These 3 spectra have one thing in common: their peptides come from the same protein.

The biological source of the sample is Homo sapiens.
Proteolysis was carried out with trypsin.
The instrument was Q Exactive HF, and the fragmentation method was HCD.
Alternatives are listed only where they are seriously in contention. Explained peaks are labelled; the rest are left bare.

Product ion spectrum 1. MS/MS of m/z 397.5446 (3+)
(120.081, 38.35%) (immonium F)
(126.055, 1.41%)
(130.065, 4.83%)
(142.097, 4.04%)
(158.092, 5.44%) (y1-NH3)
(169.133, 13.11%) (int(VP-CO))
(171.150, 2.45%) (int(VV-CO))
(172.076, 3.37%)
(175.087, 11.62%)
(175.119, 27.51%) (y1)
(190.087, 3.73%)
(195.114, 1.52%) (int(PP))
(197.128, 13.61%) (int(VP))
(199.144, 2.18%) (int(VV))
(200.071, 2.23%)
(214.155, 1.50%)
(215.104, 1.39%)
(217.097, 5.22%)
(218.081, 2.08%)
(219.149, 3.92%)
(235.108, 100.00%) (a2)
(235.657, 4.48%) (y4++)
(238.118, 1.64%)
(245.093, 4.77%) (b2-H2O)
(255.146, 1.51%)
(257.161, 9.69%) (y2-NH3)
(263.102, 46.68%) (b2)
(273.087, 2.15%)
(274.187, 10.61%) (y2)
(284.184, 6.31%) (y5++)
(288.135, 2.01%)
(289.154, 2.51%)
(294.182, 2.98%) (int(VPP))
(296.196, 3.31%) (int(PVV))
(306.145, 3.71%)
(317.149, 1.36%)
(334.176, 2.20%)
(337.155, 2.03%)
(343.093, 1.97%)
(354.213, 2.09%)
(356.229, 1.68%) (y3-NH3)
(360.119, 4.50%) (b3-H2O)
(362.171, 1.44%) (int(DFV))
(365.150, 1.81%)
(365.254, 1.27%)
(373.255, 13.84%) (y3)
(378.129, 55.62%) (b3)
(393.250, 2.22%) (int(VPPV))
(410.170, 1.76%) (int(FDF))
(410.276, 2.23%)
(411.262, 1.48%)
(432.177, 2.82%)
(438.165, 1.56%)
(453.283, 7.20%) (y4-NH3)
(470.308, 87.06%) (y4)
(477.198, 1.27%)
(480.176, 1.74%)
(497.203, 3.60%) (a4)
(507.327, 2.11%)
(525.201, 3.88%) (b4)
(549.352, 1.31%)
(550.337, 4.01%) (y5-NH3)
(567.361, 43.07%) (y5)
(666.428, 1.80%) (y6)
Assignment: DFDFVPPVVR - 99%

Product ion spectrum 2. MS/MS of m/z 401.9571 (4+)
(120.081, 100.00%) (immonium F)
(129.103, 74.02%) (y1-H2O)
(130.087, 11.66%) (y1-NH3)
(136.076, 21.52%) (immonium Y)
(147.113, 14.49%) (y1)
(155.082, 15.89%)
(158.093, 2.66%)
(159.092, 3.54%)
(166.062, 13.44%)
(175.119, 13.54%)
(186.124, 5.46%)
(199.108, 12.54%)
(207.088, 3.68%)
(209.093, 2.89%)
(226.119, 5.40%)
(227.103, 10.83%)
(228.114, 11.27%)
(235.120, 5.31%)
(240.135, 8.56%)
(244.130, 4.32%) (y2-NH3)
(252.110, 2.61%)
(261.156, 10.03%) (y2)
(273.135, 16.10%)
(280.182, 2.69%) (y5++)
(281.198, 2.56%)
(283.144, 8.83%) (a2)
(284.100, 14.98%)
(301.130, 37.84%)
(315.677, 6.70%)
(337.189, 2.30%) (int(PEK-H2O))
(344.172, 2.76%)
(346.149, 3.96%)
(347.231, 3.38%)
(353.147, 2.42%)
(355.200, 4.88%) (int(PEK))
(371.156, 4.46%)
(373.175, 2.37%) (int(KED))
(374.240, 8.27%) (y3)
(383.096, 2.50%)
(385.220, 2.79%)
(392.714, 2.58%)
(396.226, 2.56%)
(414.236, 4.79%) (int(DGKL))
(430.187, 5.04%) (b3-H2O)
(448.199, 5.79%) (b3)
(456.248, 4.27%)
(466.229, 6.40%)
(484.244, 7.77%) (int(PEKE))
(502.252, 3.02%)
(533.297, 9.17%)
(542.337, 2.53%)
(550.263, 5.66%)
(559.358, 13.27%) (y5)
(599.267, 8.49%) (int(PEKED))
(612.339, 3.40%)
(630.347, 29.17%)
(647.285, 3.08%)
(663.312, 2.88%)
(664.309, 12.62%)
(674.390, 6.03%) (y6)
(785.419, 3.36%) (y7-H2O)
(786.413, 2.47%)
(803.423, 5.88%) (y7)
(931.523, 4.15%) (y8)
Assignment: FYHPEKEDGKLNK - 99%

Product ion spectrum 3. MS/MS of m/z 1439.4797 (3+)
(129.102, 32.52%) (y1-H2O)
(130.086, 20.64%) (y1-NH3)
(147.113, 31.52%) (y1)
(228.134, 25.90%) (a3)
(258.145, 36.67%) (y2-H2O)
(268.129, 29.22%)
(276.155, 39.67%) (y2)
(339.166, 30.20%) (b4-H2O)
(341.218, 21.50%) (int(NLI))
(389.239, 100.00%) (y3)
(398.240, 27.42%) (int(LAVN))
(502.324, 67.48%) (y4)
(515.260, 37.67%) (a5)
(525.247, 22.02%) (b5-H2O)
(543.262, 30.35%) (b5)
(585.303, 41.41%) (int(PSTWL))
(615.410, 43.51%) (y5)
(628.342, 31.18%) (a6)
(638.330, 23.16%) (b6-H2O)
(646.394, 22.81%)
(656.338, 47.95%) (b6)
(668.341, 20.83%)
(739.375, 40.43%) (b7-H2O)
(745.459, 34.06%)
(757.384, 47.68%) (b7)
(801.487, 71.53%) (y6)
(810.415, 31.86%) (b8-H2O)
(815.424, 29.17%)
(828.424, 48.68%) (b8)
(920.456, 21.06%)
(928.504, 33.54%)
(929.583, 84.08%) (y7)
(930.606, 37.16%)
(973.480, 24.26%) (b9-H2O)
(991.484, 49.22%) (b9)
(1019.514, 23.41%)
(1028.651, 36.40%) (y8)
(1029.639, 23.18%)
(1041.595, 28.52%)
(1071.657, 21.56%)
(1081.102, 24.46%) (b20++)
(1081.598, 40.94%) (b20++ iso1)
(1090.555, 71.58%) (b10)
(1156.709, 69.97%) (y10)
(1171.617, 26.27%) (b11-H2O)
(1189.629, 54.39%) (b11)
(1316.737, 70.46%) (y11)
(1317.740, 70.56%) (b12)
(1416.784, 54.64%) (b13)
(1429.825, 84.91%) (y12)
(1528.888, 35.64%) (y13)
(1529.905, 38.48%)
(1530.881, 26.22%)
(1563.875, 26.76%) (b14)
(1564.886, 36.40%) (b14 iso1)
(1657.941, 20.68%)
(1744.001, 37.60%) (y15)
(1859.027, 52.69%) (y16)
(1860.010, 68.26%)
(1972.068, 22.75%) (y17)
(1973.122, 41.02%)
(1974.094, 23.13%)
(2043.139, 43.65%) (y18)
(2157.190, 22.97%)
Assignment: APSTWLTAYVVKVFSLAVNLIAIDSQVLC(cam)GAVKWLILEK - 99%

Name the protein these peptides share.
Complement C3 (C3, P01024).